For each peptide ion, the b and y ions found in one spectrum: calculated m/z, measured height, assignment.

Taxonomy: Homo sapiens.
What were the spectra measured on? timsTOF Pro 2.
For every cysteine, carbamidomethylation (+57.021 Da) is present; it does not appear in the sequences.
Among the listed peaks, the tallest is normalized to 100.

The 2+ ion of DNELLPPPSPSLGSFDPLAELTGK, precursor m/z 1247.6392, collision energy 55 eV
359.120=61 (b3);472.204=64 (b4);585.288=88 (b5);682.341=100 (b6);828.483=39 (y8);943.509=34 (y9);1234.631=43 (y12);1531.800=53 (y15)

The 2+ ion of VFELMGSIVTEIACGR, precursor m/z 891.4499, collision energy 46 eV
376.187=67 (b3);392.171=53 (y3);463.208=53 (y4);489.271=92 (b4);576.292=51 (y5);620.311=36 (b5);677.333=100 (b6);764.365=49 (b7)
806.383=50 (y7);877.449=37 (b8);905.451=49 (y8);1018.535=53 (y9);1105.567=52 (y10);1162.589=64 (y11);1293.629=5 (y12);1535.756=31 (y14)

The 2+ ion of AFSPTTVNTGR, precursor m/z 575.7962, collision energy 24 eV
306.145=68 (b3);403.198=82 (b4);447.231=56 (y4);546.299=45 (y5);647.347=46 (y6);704.361=85 (b7);748.395=54 (y7);845.448=100 (y8)
932.480=89 (y9)

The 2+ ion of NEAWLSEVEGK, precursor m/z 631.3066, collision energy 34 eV
315.130=59 (b3);432.245=60 (y4);501.209=100 (b4);614.293=79 (b5);648.320=87 (y6);761.404=51 (y7);947.483=72 (y8);1018.520=46 (y9)